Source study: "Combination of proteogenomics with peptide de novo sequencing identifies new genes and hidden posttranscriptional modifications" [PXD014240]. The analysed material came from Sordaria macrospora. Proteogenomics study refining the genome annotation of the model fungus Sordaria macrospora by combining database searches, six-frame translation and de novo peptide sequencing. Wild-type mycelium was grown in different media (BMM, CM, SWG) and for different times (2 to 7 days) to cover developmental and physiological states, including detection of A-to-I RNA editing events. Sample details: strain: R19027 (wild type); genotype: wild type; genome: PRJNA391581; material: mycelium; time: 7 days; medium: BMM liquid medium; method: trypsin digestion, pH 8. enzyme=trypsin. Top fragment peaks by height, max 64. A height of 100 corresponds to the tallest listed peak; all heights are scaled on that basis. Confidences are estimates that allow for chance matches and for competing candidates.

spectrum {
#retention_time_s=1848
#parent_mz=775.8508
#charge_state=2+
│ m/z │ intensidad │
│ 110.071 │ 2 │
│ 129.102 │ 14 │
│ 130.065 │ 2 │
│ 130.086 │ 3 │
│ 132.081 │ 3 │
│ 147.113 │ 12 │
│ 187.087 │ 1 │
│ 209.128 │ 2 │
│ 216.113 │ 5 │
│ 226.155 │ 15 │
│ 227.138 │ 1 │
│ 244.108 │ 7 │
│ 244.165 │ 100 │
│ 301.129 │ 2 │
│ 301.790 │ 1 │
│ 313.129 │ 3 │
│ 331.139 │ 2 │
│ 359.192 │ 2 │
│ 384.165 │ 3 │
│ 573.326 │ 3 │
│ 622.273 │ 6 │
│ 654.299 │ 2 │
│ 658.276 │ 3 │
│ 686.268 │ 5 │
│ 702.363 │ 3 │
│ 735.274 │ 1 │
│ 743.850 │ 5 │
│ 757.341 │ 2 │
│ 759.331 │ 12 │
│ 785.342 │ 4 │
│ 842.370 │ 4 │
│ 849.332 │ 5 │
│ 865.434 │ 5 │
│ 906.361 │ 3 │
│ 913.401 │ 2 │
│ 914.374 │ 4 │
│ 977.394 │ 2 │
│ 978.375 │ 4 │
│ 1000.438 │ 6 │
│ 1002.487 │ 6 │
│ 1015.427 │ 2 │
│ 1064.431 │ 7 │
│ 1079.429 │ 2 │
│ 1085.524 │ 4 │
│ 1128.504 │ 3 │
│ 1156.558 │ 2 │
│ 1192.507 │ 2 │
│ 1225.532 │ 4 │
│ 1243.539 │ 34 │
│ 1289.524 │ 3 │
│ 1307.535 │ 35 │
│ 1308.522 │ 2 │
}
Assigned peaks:
147.113 → y1
244.165 → y2
359.192 → y3
573.326 → y5
702.363 → y6
865.434 → y7
1002.487 → y8
654.299 → y11(2+)
244.108 → b2
331.139 → b3
686.268 → b6
849.332 → b7
978.375 → b8
1079.429 → b9
1192.507 → b10
1307.535 → b11
129.102 → y1-H2O
130.086 → y1-NH3
226.155 → y2-H2O
227.138 → y2-NH3
1085.524 → y9-CH4SO
1156.558 → y10-CH4SO
313.129 → b3-H2O
384.165 → b4-H2O
622.273 → b6-CH4SO
914.374 → b8-CH4SO
1015.427 → b9-CH4SO
1128.504 → b10-CH4SO
1243.539 → b11-CH4SO
1289.524 → b11-H2O
216.113 → a2
658.276 → a6
743.850 → precursor-CH4SO(2+)
301.129 → internal HY
110.071 → imm. H
Peptide: GWSAM[Oxidation]HYETLDPK (0.99)
Modified residues: oxidation on M5; Formula: C69H99N17O22S; Precursor error: -0.1 ppm; Share of listed intensity explained: 84%; Bonds covered: 10 of 12; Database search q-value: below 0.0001; Taxon: Sordaria macrospora; Neutral mass: 1549.687 Da; Order not shown by the fragments: G1-W2, A4-M5